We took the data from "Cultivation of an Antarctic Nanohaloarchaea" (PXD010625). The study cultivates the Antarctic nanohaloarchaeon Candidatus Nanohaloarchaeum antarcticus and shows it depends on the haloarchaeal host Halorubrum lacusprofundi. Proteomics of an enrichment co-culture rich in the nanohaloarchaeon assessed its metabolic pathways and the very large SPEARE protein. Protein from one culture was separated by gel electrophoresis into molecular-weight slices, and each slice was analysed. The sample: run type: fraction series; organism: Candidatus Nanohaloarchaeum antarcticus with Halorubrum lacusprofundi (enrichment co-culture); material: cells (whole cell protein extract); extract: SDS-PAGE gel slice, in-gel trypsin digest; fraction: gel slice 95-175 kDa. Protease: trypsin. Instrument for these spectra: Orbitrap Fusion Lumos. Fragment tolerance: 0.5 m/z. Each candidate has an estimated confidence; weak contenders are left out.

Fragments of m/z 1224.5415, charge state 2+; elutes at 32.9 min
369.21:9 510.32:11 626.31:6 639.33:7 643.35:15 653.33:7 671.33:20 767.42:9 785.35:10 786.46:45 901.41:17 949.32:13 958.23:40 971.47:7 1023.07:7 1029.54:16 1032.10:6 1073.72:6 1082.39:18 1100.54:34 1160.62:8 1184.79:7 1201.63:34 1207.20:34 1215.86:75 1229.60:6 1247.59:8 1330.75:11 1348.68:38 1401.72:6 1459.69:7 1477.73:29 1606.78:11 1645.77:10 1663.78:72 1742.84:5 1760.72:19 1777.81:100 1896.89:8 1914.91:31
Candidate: EGVTFHNGEEFTAQDFEATYR
Conf.: near certain
Molecular formula: C108H150N28O38
Theoretical neutral mass: 2447.0666 Da
Intensity explained: 89%
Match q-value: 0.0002
Measured neutral mass: 2447.068 Da
Residues whose order the peaks leave open: E1-F5, T12-A13, A18-R21
Fragment matches:
- b4-H2O, 369.21
- y4, 510.32
- y5, 639.33
- a6, 643.35
- b6-H2O, 653.33
- b6, 671.33
- b7-H2O, 767.42
- b7, 785.35
- y6, 786.46
- y7, 901.41
- y16 2+, 958.23
- b9, 971.47
- y8, 1029.54
- y18 2+ or b10-H2O, 1082.39
- y9 or b10, 1100.54
- y10, 1201.63
- prec-H2O 2+, 1215.86
- b11-H2O, 1229.60
- b11, 1247.59
- y11-H2O or b12-H2O, 1330.75
- y11, 1348.68
- b13-H2O, 1401.72
- y12-H2O, 1459.69
- y12, 1477.73
- y13, 1606.78
- b15-NH3 or y14-H2O, 1645.77
- y14, 1663.78
- y15-NH3, 1760.72
- y15, 1777.81
- y16-H2O, 1896.89
- y16, 1914.91